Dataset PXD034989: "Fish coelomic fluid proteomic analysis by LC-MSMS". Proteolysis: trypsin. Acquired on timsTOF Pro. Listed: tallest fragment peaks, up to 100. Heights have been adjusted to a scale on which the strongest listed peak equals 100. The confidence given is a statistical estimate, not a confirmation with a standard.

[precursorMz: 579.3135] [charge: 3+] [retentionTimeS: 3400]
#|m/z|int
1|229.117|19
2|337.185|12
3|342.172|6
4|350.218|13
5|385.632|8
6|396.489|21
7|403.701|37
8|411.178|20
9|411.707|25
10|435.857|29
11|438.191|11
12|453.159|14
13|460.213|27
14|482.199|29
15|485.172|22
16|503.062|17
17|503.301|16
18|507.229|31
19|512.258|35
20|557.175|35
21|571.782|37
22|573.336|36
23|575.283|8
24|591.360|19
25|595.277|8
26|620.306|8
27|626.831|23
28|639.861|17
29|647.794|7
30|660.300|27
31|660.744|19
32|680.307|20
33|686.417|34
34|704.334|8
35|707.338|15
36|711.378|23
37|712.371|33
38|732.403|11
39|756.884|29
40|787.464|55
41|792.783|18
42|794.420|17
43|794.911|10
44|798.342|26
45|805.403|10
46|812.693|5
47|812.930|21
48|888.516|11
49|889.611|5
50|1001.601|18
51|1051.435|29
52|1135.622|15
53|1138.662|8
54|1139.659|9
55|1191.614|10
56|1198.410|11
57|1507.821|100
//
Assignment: IDPNTGHITTIAVLDR
Chance of being right: 90%
Monoisotopic mass: 1734.9264 Da
Share of listed intensity explained: 29%
Cleavages seen: 7 of 15
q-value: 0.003
Labelled peaks: [(229.117, "b2"), (507.229, "int(PNTGH)"), (573.336, "y5"), (639.861, "y12-H2O++"), (686.417, "y6"), (787.464, "y7"), (888.516, "y8"), (1001.601, "y9"), (1138.662, "y10"), (1139.659, "y10 iso1"), (1507.821, "y14")]